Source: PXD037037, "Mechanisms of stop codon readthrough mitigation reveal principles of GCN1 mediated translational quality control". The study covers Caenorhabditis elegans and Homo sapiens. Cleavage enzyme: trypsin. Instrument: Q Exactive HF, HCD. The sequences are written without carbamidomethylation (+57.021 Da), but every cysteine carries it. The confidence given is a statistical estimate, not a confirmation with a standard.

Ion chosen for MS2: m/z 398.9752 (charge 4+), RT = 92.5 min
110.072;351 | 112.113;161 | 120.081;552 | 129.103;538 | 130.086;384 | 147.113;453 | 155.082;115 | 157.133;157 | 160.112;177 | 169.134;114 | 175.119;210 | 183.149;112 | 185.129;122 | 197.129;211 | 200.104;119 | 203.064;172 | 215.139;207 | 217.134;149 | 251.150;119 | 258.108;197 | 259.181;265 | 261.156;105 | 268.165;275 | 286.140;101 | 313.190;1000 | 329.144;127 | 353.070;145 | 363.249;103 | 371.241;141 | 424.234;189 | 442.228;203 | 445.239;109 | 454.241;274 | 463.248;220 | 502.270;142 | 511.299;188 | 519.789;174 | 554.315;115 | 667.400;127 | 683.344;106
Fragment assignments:
mz,ion
147.11,y1 +K
554.32,y4 +NRH
667.40,y5 +L
463.25,y7++ +EE
519.79,y8++ +I
185.13,b2 +IA
313.19,b3 +Q
442.23,b4 +E
129.10,y1-H2O
130.09,y1-NH3
454.24,y7-H2O++
157.13,a2
200.10,internal AQ
258.11,internal QE
329.14,internal AQE
110.07,imm(H)
Best candidate: IAQELIEELNRHK [99%]
Modifications: none | Theoretical neutral mass: 1591.8682 Da | Precursor mass error: +2.2 ppm | Share of listed intensity explained: 52% | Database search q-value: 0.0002 | Protein: MYOsin heavy chain structural genes (myo-5, Q21000) | Precursor neutral mass: 1591.872 Da